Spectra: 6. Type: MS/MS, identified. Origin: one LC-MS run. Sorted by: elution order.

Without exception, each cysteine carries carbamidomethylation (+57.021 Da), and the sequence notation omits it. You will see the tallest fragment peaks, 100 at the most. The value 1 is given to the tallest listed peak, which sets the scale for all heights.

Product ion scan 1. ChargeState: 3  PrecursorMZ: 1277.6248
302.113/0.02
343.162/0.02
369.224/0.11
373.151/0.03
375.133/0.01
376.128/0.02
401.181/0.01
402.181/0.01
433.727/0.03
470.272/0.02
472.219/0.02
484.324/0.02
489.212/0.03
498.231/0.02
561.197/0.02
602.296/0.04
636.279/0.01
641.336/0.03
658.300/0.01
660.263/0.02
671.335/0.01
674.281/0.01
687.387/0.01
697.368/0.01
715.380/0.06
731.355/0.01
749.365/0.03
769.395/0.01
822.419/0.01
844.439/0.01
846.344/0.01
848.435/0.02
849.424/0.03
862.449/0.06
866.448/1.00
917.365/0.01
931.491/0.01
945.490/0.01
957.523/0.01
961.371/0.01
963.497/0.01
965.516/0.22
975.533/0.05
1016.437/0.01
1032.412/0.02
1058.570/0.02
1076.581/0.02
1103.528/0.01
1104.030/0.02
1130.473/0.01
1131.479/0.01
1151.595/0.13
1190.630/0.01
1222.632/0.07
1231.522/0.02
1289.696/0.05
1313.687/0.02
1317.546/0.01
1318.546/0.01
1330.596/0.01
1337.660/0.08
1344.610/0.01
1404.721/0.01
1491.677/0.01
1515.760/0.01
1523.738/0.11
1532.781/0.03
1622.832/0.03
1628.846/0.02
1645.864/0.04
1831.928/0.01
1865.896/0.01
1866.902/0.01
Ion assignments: 302.11 int(WD), 343.16 int(VDQ), 369.22 y3, 373.15 int(WDA), 375.13 int(EMN), 376.13 int(SCQ), 401.18 int(VWD), 402.18 int(CQI), 433.73 y8^2, 470.27 y4, 472.22 int(VWDA), 489.21 int(LSCQ), 498.23 int(PQGNT), 602.30 b5, 641.34 y6, 687.39 a6, 697.37 b6-H2O, 715.38 b6, 769.40 y7, 844.44 b7-H2O, 848.44 y8-H2O, 849.42 y8-NH3, 862.45 b7, 866.45 y8, 957.52 b8-H2O, 965.52 y9, 975.53 b8, 1058.57 b9-H2O, 1076.58 b9, 1151.60 y10, 1190.63 b10, 1222.63 y11, 1289.70 b11, 1337.66 y12, 1404.72 b12, 1515.76 b13-NH3, 1523.74 y13, 1532.78 b13, 1628.85 b14-NH3, 1645.86 b14, 1831.93 b16, 1865.90 y16, 1866.90 y16 isotope
Sequence: ILSCQIFLTNVDQIGEMNEVWDAWVPQGNTPPR as its M+3 isotope
Conf.: high, 99%
Share of listed intensity explained: 85%
Observed mass: 3829.853 Da (M+3 peak)

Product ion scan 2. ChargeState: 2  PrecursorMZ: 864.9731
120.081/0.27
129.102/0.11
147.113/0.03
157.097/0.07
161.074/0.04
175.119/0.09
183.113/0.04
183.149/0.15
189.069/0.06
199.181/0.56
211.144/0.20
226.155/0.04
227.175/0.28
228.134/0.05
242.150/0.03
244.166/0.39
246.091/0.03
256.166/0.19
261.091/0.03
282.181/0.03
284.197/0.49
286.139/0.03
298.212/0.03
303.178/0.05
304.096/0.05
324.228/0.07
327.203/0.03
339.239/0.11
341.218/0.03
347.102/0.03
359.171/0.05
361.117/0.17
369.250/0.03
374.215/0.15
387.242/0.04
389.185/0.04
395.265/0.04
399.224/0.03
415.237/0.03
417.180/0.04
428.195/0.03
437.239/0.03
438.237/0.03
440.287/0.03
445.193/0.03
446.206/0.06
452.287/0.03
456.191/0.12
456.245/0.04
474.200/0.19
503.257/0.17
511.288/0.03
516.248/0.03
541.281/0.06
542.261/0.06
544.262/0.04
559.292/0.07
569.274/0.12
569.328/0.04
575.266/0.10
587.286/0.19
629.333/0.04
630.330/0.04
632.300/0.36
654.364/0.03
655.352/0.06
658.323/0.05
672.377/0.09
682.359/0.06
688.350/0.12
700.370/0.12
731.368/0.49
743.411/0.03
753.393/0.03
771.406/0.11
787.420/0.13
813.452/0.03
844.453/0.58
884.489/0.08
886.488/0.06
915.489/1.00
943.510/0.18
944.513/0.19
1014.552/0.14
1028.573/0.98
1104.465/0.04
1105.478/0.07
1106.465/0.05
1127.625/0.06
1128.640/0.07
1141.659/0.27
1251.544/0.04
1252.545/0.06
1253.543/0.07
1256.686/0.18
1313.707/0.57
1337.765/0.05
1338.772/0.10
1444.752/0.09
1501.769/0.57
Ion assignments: 161.07 int(GM-CO), 175.12 y1, 189.07 int(GM), 199.18 a2, 227.18 b2, 246.09 int(GMG), 284.20 b3, 286.14 int(GDI), 298.21 int(ILA), 303.18 y2, 304.10 int(MGD), 361.12 int(GMGD), 374.22 y3, 387.24 a4, 399.22 int(GDIL), 415.24 b4, 417.18 int(MGDI), 503.26 y4, 559.29 a6, 569.27 b6-H2O, 587.29 b6, 632.30 y5, 672.38 a7, 682.36 b7-H2O, 700.37 b7, 731.37 y6, 813.45 b8, 844.45 y7, 884.49 b9, 915.49 y8, 1028.57 y9, 1141.66 y10, 1256.69 y11, 1313.71 y12, 1444.75 y13, 1501.77 y14
Sequence: ILGMGDILALVEEAQR as its M+1 isotope
Conf.: high, 99%
Share of listed intensity explained: 63%
Source protein: Signal recognition particle protein (ffh, Q0K6Q5)
Observed mass: 1727.932 Da (M+1 peak)

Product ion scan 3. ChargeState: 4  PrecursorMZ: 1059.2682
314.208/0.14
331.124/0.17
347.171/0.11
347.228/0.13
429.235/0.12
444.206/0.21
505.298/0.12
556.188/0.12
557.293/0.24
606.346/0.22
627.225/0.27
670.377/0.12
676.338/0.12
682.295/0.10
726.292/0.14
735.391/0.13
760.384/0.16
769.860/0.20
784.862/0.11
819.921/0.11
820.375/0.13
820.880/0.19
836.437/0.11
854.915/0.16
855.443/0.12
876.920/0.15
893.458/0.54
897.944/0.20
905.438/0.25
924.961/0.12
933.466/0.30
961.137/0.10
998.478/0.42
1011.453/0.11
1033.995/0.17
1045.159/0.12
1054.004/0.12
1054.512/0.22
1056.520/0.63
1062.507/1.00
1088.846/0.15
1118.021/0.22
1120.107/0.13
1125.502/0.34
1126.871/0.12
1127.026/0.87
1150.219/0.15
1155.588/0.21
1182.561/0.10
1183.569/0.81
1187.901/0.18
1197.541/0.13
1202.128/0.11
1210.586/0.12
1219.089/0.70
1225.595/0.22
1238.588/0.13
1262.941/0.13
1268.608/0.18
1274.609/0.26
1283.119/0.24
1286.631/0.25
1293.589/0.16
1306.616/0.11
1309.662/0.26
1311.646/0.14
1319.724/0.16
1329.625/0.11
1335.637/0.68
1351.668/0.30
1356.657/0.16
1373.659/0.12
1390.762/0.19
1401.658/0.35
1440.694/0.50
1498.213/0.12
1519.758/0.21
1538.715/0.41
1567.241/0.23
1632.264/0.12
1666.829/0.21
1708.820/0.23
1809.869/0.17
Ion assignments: 314.21 b3, 331.12 int(SDQ), 347.17 int(AFQ), 347.23 y3, 429.24 b4, 444.21 int(LSDQ), 505.30 y5, 557.29 b5, 606.35 y6, 670.38 b6, 676.34 b12^2, 735.39 y7, 760.38 b14^2, 769.86 y14^2, 836.44 y8, 854.92 y16^2, 893.46 y9, 897.94 b16^2, 905.44 y17^2, 933.47 b17^2, 998.48 y18^2, 1034.00 y19^2, 1056.52 y10, 1062.51 y20^2, 1118.02 y21-H2O^2, 1127.03 y21^2, 1155.59 y11, 1183.57 y22^2, 1187.90 y33^3, 1210.59 y23-NH3^2, 1219.09 y23^2, 1225.60 y34^3, 1268.61 y12-H2O, 1274.61 y24-NH3^2, 1283.12 y24^2, 1286.63 y12, 1306.62 y36^3, 1335.64 y37^3, 1351.67 b12, 1356.66 y25^2, 1401.66 y13, 1440.69 y27^2, 1498.21 y28^2, 1519.76 b14, 1538.72 y14, 1632.26 y30^2, 1666.83 b15, 1708.82 y16, 1809.87 y17
Sequence: LLSDQLNAIMHDPAFQALEGAWTGLHDMVYGTETGTSLK as its M+3 isotope
Conf.: high, 99%
Share of listed intensity explained: 73%
Source protein: Type VI secretion system contractile sheath large subunit (tssC, Q0JYF9)
Observed mass: 4233.044 Da (M+3 peak)

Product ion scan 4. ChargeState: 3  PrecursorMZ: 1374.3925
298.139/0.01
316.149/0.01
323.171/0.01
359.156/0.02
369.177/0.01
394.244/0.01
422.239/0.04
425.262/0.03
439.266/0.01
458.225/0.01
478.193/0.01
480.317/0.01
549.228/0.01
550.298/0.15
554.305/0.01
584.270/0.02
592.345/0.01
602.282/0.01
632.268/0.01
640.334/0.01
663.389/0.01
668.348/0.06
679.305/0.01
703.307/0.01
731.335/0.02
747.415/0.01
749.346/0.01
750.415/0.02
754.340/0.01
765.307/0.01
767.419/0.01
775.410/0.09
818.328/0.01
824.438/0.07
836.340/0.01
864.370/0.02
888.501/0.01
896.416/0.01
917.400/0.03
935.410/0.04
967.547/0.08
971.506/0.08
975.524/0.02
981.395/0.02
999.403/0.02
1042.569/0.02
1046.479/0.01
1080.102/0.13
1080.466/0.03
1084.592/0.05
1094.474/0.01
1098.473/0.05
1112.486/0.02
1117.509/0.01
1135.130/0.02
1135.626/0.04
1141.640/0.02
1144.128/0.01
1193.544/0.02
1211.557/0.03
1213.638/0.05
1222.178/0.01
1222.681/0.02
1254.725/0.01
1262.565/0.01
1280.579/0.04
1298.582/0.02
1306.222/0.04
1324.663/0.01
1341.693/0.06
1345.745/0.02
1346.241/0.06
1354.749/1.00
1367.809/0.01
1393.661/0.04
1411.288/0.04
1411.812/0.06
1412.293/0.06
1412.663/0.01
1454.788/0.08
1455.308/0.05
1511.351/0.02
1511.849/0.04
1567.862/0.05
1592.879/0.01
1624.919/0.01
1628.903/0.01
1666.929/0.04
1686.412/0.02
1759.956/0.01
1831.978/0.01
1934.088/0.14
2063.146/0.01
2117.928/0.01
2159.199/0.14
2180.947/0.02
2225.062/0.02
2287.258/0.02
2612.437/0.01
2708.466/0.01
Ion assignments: 298.14 b3-H2O, 316.15 b3, 323.17 int(PPAG), 359.16 int(DTAA), 369.18 b4-H2O, 422.24 int(PPAGV), 425.26 y3, 458.23 b5, 480.32 int(PGIVL), 550.30 int(PPAGVQ), 554.31 y4, 584.27 b7-H2O, 602.28 b7, 668.35 y5, 731.34 b8-H2O, 749.35 b8, 767.42 y6, 824.44 y7, 864.37 b9, 917.40 b10-H2O, 935.41 b10, 967.55 y17^2, 971.51 y8, 1080.10 y20^2, 1080.47 b11-H2O, 1084.59 y9, 1098.47 b11, 1135.13 y21-H2O^2, 1135.63 y21-NH3^2, 1144.13 y21^2, 1193.54 b12-H2O, 1211.56 b12, 1213.64 y10, 1222.18 y23^2, 1222.68 y23^2 isotope, 1280.58 b13-H2O, 1298.58 b13, 1306.22 y25^2, 1324.66 y11-NH3, 1341.69 y11, 1345.75 y26-H2O^2, 1346.24 y26-NH3^2, 1354.75 y26^2, 1393.66 b14-H2O, 1411.29 y27^2, 1454.79 y12, 1511.35 y29^2, 1511.85 y29^2 isotope, 1567.86 y13, 1592.88 y30^2, 1666.93 y14, 1934.09 y17, 2159.20 y20, 2287.26 y21
Sequence: VDTAAGSFDAYLSLPPAGVQPGAPGIVLLQEIFGVNEHIR as its M+2 isotope
Conf.: high, 99%
Share of listed intensity explained: 79%
Source protein: Dienelactone hydrolase family protein (H16_B0175, Q0K4U8)
Observed mass: 4120.156 Da (M+2 peak)

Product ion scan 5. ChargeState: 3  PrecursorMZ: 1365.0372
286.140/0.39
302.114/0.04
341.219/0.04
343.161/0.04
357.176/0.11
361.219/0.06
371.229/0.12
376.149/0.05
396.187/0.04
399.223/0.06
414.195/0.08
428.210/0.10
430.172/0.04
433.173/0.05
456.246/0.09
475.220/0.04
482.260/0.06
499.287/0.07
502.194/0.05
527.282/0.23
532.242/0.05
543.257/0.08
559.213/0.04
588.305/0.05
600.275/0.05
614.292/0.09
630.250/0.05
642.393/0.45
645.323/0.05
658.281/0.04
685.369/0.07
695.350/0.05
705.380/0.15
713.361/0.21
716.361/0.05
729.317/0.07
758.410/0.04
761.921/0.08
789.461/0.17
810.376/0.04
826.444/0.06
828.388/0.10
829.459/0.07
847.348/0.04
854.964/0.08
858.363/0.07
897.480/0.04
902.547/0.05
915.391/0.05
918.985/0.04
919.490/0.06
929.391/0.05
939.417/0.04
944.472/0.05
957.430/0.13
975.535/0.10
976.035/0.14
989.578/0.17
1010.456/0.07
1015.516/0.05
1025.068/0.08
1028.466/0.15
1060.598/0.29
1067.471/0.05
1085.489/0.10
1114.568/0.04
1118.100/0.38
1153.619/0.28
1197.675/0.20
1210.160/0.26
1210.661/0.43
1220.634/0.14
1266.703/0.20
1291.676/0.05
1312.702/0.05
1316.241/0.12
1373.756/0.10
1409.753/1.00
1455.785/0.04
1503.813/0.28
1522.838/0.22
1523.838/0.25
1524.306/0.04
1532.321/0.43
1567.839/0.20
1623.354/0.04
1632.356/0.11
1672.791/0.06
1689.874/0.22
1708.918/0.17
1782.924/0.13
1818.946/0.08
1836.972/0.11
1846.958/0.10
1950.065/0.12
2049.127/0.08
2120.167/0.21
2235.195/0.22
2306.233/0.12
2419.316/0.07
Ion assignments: 286.14 b3, 302.11 int(WD), 341.22 int(VLQ), 357.18 int(ADIG), 361.22 y3, 371.23 a4, 376.15 int(PYD), 399.22 b4, 430.17 int(GAWD), 433.17 int(GPYD), 456.25 b5, 475.22 int(PYDV), 499.29 a6, 502.19 int(AWDE), 527.28 b6, 588.31 int(PYDVI), 642.39 y6, 685.37 a7, 695.35 b7-H2O, 705.38 y13^2, 713.36 b7, 761.92 y14^2, 789.46 y7, 810.38 b8-H2O, 828.39 b8, 854.96 y15^2, 902.55 y8, 918.99 y16^2, 919.49 y16^2 isotope, 939.42 b9-H2O, 957.43 b9, 975.54 y17^2, 976.04 y17^2 isotope, 989.58 y9, 1010.46 b10-H2O, 1025.07 y18^2, 1028.47 b10, 1067.47 b11-H2O, 1085.49 b11, 1118.10 y20^2, 1153.62 y21^2, 1197.68 y11, 1210.16 y22^2, 1210.66 y22^2 isotope, 1266.70 y23^2, 1312.70 y12, 1316.24 y24^2, 1373.76 y25^2, 1409.75 y13, 1503.81 y27^2, 1522.84 y14, 1523.84 y14 isotope, 1532.32 y28^2, 1567.84 y29^2, 1623.35 y30-H2O^2, 1632.36 y30^2, 1672.79 b16, 1689.87 y31^2, 1708.92 y15, 1782.92 y32^2, 1836.97 y16, 1846.96 y34^2, 1950.07 y17, 2049.13 y18, 2120.17 y19, 2235.20 y20, 2306.23 y21, 2419.32 y22
Sequence: VADIGAWDEAGPYDVILAN[Deamidated]AVLQWLPDHASLFPALVSR as its M+2 isotope
Conf.: fairly high, 90%
Share of listed intensity explained: 83%
Source protein: Trans-aconitate 2-methyltransferase (H16_A0107, Q0KFG2)
Observed mass: 4092.090 Da (M+2 peak)

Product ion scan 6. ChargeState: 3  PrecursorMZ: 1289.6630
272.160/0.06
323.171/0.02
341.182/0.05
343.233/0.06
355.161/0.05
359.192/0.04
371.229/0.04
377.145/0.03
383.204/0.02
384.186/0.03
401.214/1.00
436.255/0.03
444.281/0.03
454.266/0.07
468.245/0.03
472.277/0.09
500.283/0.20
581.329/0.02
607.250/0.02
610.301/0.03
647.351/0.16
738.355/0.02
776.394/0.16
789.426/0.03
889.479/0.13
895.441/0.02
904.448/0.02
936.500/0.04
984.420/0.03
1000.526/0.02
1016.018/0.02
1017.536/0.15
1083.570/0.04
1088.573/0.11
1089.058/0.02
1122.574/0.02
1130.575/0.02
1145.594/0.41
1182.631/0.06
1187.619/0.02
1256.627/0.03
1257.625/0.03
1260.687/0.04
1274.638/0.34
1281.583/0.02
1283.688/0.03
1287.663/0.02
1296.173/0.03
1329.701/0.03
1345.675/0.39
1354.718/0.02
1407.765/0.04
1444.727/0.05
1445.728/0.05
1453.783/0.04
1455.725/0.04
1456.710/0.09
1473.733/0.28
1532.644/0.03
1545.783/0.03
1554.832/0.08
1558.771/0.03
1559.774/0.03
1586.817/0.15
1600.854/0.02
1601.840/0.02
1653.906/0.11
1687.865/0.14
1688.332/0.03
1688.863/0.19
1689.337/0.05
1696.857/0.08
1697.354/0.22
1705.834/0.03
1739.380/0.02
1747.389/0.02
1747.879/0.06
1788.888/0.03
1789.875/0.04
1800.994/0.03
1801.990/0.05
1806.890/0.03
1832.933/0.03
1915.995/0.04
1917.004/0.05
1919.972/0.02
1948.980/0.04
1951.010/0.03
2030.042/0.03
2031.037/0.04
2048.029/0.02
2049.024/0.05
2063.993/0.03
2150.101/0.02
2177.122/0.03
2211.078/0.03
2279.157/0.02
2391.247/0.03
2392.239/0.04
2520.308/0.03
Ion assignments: 272.16 int(GLT), 343.23 a4, 355.16 int(PEQ), 371.23 b4, 377.15 int(FDN), 383.20 y3-H2O, 384.19 y3-NH3, 401.21 y3, 444.28 a5, 454.27 b5-H2O, 468.25 int(PEQI), 472.28 b5, 500.28 y4, 581.33 int(PEQIL), 647.35 y5, 776.39 y6, 889.48 y7, 1017.54 y8, 1088.57 y9, 1089.06 b19^2, 1130.58 b20-H2O^2, 1145.59 y10, 1187.62 b21-NH3^2, 1256.63 y11-H2O, 1257.63 y11-H2O isotope, 1260.69 b12, 1274.64 y11, 1345.68 y12, 1407.77 b13, 1455.73 y13-H2O, 1456.71 y13-NH3, 1473.73 y13, 1554.83 b14, 1586.82 y14, 1653.91 b15, 1687.87 y15, 1688.33 y29-NH3^2, 1688.86 y15 isotope, 1696.86 y29^2, 1697.35 y29^2 isotope, 1747.39 y30^2, 1747.88 y30^2 isotope, 1916.00 b17, 1917.00 b17 isotope, 1948.98 y17, 2030.04 b18, 2031.04 b18 isotope, 2063.99 y18, 2177.12 b19, 2211.08 y19, 2391.25 b21, 2392.24 b21 isotope
Sequence: SIGLTPEQILAHFFVFDNFTLQAEGAQLEFVPER as its M+3 isotope
Conf.: high, 99%
Share of listed intensity explained: 79%
Source protein: DNA-directed RNA polymerase subunit beta (rpoB, Q0K606)
Observed mass: 3865.967 Da (M+3 peak)

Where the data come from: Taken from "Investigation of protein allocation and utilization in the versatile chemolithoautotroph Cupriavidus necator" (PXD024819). The origin of the sample is Cupriavidus necator H16. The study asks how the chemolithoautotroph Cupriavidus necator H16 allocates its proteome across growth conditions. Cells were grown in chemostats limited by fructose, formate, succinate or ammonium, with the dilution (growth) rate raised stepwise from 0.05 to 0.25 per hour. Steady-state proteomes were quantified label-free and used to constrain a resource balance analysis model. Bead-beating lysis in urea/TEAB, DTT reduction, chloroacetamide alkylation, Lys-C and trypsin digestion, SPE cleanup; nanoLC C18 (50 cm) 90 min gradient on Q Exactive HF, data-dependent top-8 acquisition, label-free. Sample details: strain: H16 (DSM 428); genome: GCA_000009285.2; material: whole cells; setting: chemostat steady state; medium: minimal medium, ammonium limitation (fructose carbon source); dilution rate: 0.20 per hour. Digested with trypsin. Mass spectrometer Q Exactive HF, fragmentation HCD.